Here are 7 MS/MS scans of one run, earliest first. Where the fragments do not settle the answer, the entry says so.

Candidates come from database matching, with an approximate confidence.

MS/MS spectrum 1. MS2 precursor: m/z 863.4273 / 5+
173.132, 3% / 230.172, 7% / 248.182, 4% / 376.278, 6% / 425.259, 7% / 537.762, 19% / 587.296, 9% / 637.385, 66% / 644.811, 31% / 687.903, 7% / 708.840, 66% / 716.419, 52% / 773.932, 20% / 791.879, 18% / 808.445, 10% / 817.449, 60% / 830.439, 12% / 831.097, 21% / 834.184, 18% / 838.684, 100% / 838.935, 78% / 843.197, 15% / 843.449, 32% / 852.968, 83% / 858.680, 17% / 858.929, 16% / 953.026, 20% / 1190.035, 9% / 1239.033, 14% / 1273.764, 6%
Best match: [+229.1629]-REESPMDVDQPS[+79.9663]PSAQDTQSIASDGTPQGEK[+229.1629]EK[+229.1629] isolated at M+1 (fair)
Explained peaks:
y12^2: 852.97
y7^2: 637.39
b10^2: 708.84
y11^2: 817.45
y9^2: 716.42
b9^2: 644.81
y14^2: 953.03
y10^2: 773.93
b7^2: 537.76
b12-H3PO4^2: 791.88
b20-H2O^2: 1239.03
y11-H2O^2: 808.45
b8^2: 587.30
whole tag: 230.17
y8^2: 687.90
y7^3: 425.26
y1: 376.28
y7: 1273.76

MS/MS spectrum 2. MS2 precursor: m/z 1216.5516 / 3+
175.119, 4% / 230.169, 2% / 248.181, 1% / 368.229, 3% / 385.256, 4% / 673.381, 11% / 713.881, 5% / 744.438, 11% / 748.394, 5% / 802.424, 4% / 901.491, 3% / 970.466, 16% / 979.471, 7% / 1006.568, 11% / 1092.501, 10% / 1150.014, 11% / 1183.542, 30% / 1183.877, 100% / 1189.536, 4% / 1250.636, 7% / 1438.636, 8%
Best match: [+229.1629]-ARTDEVPAGGSRS[+79.9663]EAEDEDDEDYVPYVPLR isolated at M+1 (fair); [+229.1629]-ARTDEVPAGGS[+79.9663]RSEAEDEDDEDYVPYVPLR isolated at M+1 (speculative)
Explained peaks (best match):
b17-H3PO4^2: 970.47
y8: 1006.57
b20-H3PO4^2: 1150.01
b4: 673.38
y6: 744.44
b19-H3PO4^2: 1092.50
y26-H3PO4^2: 1438.64
y10: 1250.64
b13-H3PO4^2: 748.39
b12^2: 713.88
b5: 802.42
y3: 385.26
y1: 175.12
b6: 901.49
y3-NH3: 368.23
whole tag: 230.17

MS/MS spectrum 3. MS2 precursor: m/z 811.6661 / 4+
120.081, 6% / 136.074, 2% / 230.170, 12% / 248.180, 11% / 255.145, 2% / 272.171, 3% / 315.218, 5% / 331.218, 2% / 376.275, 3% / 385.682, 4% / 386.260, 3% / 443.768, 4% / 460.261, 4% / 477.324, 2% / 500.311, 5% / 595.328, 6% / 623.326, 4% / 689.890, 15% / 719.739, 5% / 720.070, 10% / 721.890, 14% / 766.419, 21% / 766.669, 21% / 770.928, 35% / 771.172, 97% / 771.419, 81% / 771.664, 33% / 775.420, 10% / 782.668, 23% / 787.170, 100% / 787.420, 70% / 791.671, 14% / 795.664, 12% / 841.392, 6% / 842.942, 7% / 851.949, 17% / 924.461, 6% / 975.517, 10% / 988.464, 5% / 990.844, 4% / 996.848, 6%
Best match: [+229.1629]-TEYM[+15.9949]AFPK[+229.1629]PFES[+79.9663]SSSIGAEK[+229.1629]PR isolated at M+1 (speculative); [+229.1629]-TEYM[+15.9949]AFPK[+229.1629]PFESSS[+79.9663]SIGAEK[+229.1629]PR isolated at M+1 (speculative); [+229.1629]-TEYM[+15.9949]AFPK[+229.1629]PFESSSS[+79.9663]IGAEK[+229.1629]PR isolated at M+1 (speculative); [+229.1629]-TEYM[+15.9949]AFPK[+229.1629]PFESS[+79.9663]SSIGAEK[+229.1629]PR isolated at M+1 (speculative)
Explained peaks (best match):
y14-H3PO4^2: 851.95
b8^2: 721.89
whole tag: 230.17
a3: 595.33
b6-CH4SO: 924.46
imm. F: 120.08
b5: 841.39
y7^2: 500.31
y3^2: 315.22
b6: 988.46
b2: 460.26
b3: 623.33
y6^2: 443.77
y2: 272.17
b1: 331.22
imm. Y: 136.07
y2-NH3: 255.15

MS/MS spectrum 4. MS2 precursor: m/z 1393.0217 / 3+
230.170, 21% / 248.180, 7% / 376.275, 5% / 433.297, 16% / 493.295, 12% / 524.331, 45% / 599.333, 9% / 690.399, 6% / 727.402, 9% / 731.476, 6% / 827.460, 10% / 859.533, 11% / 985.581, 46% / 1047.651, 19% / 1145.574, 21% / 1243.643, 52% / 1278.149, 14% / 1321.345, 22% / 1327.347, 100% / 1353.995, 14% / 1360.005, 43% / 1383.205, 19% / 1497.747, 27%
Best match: [+229.1629]-SGK[+229.1629]QGS[+79.9663]PDQVS[+79.9663]PVSEMTSTSLYQDK[+229.1629]QEGK[+229.1629] isolated at M+2 (good)
Explained peaks:
y18^2: 1243.64
b6-H3PO4: 985.58
y5^2: 524.33
y23-H3PO4^2: 1497.75
whole tag: 230.17
y16^2: 1145.57
y5: 1047.65
y2: 433.30
y19-H3PO4^2: 1278.15
b6-H3PO4^2: 493.30
b4: 859.53
y10^2: 827.46
b8-H3PO4^2: 599.33
y8^2: 727.40
y4: 690.40
b3: 731.48
y1: 376.28

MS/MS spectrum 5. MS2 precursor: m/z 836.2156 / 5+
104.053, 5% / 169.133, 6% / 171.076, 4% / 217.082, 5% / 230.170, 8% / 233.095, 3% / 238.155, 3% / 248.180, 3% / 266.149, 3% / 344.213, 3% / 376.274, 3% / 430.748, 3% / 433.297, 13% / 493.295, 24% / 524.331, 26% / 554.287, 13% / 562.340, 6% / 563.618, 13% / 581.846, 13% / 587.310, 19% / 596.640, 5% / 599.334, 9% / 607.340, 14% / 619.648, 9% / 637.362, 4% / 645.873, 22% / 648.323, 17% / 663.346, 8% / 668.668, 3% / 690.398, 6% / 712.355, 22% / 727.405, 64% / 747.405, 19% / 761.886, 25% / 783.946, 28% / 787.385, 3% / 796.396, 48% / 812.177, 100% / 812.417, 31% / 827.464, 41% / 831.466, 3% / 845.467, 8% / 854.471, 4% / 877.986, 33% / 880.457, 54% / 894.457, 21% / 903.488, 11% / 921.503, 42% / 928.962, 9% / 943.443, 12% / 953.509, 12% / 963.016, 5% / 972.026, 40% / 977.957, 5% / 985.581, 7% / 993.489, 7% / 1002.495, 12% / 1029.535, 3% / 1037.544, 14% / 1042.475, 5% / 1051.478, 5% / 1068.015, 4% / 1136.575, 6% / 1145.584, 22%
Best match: [+229.1629]-SGK[+229.1629]QGS[+79.9663]PDQVS[+79.9663]PVSEMTSTSLYQDK[+229.1629]QEGK[+229.1629] isolated at M+2 (fair); [+229.1629]-S[+79.9663]GK[+229.1629]QGSPDQVS[+79.9663]PVSEMTSTSLYQDK[+229.1629]QEGK[+229.1629] isolated at M+2 (speculative)
Explained peaks (best match):
y8^2: 727.41
b11-H3PO4^2: 796.40
y12^2: 921.50
y10^2: 827.46
y13^2: 972.03
y11^2: 877.99
y9^2: 783.95
y5^2: 524.33
b10^2: 761.89
b6-H3PO4^2: 493.30
y7^2: 645.87
b9^2: 712.36
y16^2: 1145.58
b13-H3PO4^2: 894.46
b8^2: 648.32
y14^2: 1037.54
y2: 433.30
y6^2: 581.85
b15-H3PO4^2: 1002.50
b13^2: 943.44
b8-H3PO4^2: 599.33
whole tag: 230.17
b6-H3PO4: 985.58
y4: 690.40
y3: 562.34
y16-H2O^2: 1136.58
y13-H2O^2: 963.02
b15-H2O^2: 1042.48
int SE: 217.08
b15^2: 1051.48
imm. M: 104.05
b14-H2O^2: 977.96
b16-H3PO4^2: 1068.02
y7-NH3^2: 637.36
int MT: 233.10
y1: 376.27

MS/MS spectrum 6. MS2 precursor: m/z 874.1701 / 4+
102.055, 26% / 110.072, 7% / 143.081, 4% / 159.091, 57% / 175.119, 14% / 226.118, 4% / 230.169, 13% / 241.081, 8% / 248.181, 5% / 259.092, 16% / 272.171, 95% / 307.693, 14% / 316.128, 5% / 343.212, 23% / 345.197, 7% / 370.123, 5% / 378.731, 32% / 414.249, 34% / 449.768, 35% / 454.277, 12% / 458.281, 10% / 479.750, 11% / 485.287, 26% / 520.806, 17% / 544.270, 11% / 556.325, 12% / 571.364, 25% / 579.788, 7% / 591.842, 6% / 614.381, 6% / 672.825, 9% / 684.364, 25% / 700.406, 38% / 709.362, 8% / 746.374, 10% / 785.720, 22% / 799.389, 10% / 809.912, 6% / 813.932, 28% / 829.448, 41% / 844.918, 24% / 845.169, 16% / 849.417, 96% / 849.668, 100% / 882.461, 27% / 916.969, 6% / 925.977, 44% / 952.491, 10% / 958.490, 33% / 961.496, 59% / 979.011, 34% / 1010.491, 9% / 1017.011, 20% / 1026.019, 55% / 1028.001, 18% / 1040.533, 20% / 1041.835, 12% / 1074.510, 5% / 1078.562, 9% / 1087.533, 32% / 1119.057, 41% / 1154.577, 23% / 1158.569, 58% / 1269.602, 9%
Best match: [+229.1629]-DLLEEEEAWEASHK[+229.1629]NDLQDTEIS[+79.9663]PR isolated at M+1 (firm)
Explained peaks:
precursor-H3PO4^4+i: 849.67
precursor-H3PO4^4: 849.42
y2: 272.17
y15-H3PO4^2: 961.50
b8: 1158.57
imm. W: 159.09
y16-H3PO4^2: 1026.02
y14-H3PO4^2: 925.98
b5: 829.45
y17-H3PO4^2: 1119.06
b4: 700.41
b6: 958.49
b7: 1087.53
y12-H3PO4^2: 813.93
y13-H3PO4^2: 882.46
imm. E: 102.06
b3: 571.36
y6-H3PO4: 684.36
y18-H3PO4^2: 1154.58
b16^3: 785.72
y9-H3PO4: 1040.53
int EE: 259.09
y1: 175.12
whole tag: 230.17
y4-H3PO4: 454.28
b2: 458.28
y7-H3PO4: 799.39
y11-H3PO4: 1269.60
y15^2: 1010.49
int EE-H2O: 241.08
b14^3: 709.36
b1: 345.20
imm. H: 110.07
b23^3: 1074.51
int WE: 316.13

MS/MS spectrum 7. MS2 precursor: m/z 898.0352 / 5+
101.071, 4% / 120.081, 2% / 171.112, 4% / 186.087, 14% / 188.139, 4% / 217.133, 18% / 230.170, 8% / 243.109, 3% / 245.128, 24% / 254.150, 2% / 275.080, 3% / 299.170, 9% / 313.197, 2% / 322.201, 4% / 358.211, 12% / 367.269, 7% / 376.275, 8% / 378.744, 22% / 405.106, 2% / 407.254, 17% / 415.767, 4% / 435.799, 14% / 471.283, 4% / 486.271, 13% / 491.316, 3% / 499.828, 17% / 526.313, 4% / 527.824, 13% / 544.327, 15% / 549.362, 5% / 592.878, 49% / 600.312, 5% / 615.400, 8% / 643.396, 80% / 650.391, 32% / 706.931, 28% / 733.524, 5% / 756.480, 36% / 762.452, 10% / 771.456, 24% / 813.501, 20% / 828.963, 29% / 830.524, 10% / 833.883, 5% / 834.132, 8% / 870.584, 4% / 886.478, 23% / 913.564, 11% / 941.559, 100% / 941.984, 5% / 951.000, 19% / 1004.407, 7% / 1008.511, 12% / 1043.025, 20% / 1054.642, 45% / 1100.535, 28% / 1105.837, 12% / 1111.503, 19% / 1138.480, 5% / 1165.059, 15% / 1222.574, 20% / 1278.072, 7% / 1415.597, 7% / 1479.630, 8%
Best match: [+229.1629]-LGGSVLGQIPFLQNC[+57.0215]EDEDS[+79.9663]DEDDELDSVQHK[+229.1629]K[+229.1629] isolated at M+2 (good); [+229.1629]-LGGSVLGQIPFLQN[+0.9840]C[+57.0215]EDEDS[+79.9663]DEDDELDSVQHK[+229.1629]K[+229.1629] isolated at M+1 (speculative)
Explained peaks (best match):
b8: 941.56
b5: 643.40
y6^2: 592.88
b9: 1054.64
b6: 756.48
y7^2: 650.39
y10^2: 828.96
y8^2: 706.93
y15-H3PO4^2: 1100.54
y9^2: 771.46
int PF: 245.13
y11^2: 886.48
y17-H3PO4^2: 1222.57
y14-H3PO4^2: 1043.03
b7: 813.50
y12^2: 951.00
int PF-CO: 217.13
y4^2: 499.83
y16-H3PO4^2: 1165.06
b4: 544.33
y3^2: 435.80
int GQ: 186.09
int QIPF: 486.27
int IPF: 358.21
y13^2: 1008.51
a8: 913.56
y9-H2O^2: 762.45
int LGQ: 299.17
y1: 376.28
a5: 615.40
whole tag: 230.17
y2^2: 367.27
int PFLQN: 600.31
y2: 733.52
y5^2: 549.36
int LG: 171.11
y3: 870.58
imm. Q: 101.07
b4-H2O: 526.31
int NC[+57.0215]: 275.08
y4-NH3^2: 491.32
int QN: 243.11
imm. F: 120.08
int C[+57.0215]ED: 405.11

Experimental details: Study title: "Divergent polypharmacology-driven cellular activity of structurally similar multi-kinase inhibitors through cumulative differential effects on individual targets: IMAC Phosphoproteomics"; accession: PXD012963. The sample under study is from Homo sapiens. The study compares two structurally related multi-kinase inhibitors, foretinib and cabozantinib, in lung cancer cells to explain their different anticancer activity. This dataset holds IMAC phosphoproteomics of H1155 cells treated with either drug or DMSO in duplicate, with all six samples combined in one TMT 6-plex pool and split into fractions. Recorded for this sample: strain: NCI-H1155; material: cells; health: lung cancer cell line; dose: 1 µM; time: 3 h; extract: IMAC phosphopeptide enrichment; tmt channels: DMSO vehicle, foretinib, cabozantinib (duplicates each). Proteolysis: trypsin. Mass spectrometer used: Q Exactive.